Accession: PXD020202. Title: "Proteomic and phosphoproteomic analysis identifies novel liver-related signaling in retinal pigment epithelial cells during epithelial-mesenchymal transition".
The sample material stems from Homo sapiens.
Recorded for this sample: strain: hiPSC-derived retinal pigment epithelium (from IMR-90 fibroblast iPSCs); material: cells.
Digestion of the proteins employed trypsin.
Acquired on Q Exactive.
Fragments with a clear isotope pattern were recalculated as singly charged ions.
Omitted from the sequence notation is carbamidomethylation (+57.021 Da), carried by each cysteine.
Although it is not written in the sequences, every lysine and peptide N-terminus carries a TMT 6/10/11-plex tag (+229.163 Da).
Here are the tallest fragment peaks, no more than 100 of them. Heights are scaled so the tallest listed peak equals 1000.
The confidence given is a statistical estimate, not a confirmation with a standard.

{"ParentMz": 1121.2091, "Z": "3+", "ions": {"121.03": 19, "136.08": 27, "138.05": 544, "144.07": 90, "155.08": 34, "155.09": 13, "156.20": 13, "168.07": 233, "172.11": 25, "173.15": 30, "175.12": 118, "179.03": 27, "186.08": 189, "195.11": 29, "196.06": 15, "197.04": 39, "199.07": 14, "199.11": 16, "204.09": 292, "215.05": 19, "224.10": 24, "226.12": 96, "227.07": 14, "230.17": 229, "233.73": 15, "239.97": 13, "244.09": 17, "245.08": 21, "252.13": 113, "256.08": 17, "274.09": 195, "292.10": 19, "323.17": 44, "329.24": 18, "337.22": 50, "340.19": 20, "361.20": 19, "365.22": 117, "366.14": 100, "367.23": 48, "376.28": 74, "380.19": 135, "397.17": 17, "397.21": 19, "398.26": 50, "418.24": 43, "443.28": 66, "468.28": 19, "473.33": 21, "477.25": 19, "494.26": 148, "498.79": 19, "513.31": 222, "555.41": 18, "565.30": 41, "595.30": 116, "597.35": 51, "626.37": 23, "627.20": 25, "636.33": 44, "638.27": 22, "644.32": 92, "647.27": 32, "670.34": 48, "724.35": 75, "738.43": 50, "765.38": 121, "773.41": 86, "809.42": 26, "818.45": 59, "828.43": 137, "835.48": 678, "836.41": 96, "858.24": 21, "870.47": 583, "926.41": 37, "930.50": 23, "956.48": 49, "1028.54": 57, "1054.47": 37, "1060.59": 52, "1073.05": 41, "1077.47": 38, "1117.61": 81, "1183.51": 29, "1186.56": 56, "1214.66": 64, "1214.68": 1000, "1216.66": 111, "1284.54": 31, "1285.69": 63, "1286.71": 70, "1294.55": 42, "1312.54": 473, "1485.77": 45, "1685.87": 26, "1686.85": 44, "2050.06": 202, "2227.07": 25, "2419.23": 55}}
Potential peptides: {"S[+79.9663]VVESDQEEPPGLEAAEAPGPQPPQPLQR": "confident, 99%"}
PTMs: phosphorylation on S1
Precursor error: -0.7 ppm
Explained intensity: 42%
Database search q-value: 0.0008
Measured neutral mass: 3360.605 Da
Stretches of unproven order: S5-D6, P10-L13, E14-A15, A16-E17, P21-Q22, P24-Q25, P26-Q28
Peak annotations: y1 175.12 | APG internal 226.12 | cleaved tag 230.17 | PPG internal 252.13 | PQP internal 323.17 | y6-NH3++ 361.20 | PPGL internal 365.22 | PGPQ internal 380.19 | b1 397.17 | PGLE internal 397.21 | b2-H3PO4 398.26 | y7++ 418.24 | PGPQP internal 477.25 | PPGLE internal 494.26 | y4 513.31 | PPGLEA internal 565.30 | b3 595.30 | b4-H3PO4 626.37 | b4 724.35 | y6 738.43 | y7-NH3 818.45 | b6-H3PO4 828.43 | y7 835.48 | b6 926.41 | b7-H3PO4 956.48 | b7 1054.47 | y9 1060.59 | y10 1117.61 | b8 1183.51 | y11 1214.66 | y12 1285.69 | b9-H2O 1294.55 | b9 1312.54 | y14 1485.77 | y16 1685.87 | y20 2050.06